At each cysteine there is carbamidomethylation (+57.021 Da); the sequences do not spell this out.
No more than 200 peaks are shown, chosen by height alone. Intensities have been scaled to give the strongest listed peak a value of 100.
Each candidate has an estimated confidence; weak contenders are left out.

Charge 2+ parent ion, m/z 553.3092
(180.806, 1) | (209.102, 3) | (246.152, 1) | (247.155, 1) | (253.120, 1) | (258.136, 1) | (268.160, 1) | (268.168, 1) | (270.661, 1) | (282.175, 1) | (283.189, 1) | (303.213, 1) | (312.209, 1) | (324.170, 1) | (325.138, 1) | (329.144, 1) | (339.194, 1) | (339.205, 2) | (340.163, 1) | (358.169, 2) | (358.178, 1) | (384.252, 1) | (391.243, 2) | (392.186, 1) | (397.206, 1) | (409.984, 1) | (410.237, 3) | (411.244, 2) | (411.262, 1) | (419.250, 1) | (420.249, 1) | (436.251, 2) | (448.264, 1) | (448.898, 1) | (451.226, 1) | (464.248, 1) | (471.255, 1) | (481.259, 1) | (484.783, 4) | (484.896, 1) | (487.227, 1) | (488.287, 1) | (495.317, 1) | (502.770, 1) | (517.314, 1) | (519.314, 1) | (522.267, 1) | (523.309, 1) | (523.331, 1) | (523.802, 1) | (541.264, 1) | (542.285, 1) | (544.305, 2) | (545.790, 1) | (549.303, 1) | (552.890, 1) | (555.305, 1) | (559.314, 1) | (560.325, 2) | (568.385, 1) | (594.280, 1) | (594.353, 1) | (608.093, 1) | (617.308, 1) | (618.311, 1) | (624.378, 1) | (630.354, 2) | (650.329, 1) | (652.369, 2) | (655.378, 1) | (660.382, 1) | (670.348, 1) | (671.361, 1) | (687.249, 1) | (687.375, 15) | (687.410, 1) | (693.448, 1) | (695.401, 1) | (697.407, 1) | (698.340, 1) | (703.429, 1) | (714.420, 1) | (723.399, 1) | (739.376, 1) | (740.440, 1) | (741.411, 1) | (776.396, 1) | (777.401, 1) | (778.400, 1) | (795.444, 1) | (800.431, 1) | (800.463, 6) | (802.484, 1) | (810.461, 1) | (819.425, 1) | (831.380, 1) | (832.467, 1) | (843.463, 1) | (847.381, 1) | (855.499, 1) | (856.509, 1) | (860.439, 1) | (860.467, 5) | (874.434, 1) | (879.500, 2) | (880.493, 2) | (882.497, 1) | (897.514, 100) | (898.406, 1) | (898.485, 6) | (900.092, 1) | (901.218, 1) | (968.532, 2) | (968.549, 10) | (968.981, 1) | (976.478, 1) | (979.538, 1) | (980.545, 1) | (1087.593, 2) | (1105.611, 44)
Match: HAPIGAAIEAR [0.99]
Calculated mass: 1104.6040 Da
Intensity explained: 75%
Cleavages seen: 8 of 10
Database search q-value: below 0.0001
Protein match: NADPH--hemoprotein reductase (CCNA_03159, A0A0H3CBK6)
Protein's organism: Caulobacter vibrioides
Interpreted peaks: 209.102 -> b2, 246.152 -> y2, 247.155 -> y2 M+1, 358.169 -> y3-NH3, 410.237 -> internal PIGAA, 411.244 -> internal PIGAA M+1, 471.255 -> y4-NH3, 484.783 -> y10 2+, 488.287 -> y4, 542.285 -> y5-NH3, 544.305 -> precursor-H2O 2+, 559.314 -> y5, 630.354 -> y6, 670.348 -> y7-NH3, 687.375 -> y7, 800.463 -> y8, 832.467 -> a9, 860.467 -> b9, 879.500 -> y9-H2O, 880.493 -> y9-NH3, 897.514 -> y9, 968.549 -> y10, 1105.611 -> precursor

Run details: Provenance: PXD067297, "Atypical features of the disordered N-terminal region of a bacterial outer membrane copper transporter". The sample is from Caulobacter vibrioides NA1000. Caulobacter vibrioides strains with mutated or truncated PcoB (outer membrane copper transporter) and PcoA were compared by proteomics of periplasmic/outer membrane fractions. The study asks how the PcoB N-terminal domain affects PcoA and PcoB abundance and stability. Recorded for this sample: strain: NA1000; medium: PYE. The protease used was trypsin. Acquisition was done on timsTOF Pro.